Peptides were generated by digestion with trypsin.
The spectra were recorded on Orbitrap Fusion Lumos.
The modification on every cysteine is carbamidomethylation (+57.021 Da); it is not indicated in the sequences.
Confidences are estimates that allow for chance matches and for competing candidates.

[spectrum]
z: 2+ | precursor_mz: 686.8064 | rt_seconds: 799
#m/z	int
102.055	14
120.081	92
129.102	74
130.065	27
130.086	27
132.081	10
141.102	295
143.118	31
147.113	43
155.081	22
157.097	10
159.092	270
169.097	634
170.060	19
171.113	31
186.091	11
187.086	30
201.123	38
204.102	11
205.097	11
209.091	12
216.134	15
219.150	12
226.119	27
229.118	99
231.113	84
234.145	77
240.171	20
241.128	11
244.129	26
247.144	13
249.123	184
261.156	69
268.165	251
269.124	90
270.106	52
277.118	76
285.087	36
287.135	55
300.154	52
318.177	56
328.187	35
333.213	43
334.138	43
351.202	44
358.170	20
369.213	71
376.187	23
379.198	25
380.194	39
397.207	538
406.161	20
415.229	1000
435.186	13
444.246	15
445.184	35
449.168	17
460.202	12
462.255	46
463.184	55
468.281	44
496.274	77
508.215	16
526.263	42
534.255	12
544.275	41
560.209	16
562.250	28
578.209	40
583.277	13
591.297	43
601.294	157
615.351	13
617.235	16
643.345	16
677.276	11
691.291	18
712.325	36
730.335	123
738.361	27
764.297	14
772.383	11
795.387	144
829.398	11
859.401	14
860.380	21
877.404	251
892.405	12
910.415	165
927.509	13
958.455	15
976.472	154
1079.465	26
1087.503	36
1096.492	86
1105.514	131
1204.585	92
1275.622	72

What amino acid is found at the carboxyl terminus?
K = lysine.

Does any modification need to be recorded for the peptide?
No reportable modification.

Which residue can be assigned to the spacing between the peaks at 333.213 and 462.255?
Delta = 129.042; match: glutamate (E) (residue mass 129.043).

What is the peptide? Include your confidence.
1. EFWDGFEEVSK (confidence 0.99)

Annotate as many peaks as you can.
102.055 is a1; 120.081 is immonium F; 129.102 is y1-H2O; 130.086 is y1-NH3; 147.113 is y1; 159.092 is immonium W; 216.134 is y2-H2O; 234.145 is y2; 249.123 is a2; 277.118 is b2; 333.213 is y3; 334.138 is internal-GFE; 406.161 is internal-FEE; 444.246 is y4-H2O; 445.184 is b3-H2O; 449.168 is internal-DGFE; 462.255 is y4; 463.184 is internal-GFEE; 560.209 is b4-H2O; 591.297 is y5; 617.235 is b5-H2O; 738.361 is y6; 764.297 is b6-H2O; 795.387 is y7; 892.405 is y8-H2O; 910.415 is y8; 1079.465 is y9-NH3; 1096.492 is y9

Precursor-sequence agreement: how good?
Against the calculated m/z of 686.8064, the error is 0.0 ppm.

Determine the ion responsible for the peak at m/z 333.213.
For m/z 333.213, the assignment is y3: the last 3 residues (VSK), charge 1+.

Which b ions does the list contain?
b2.

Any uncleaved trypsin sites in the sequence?
Zero missed sites.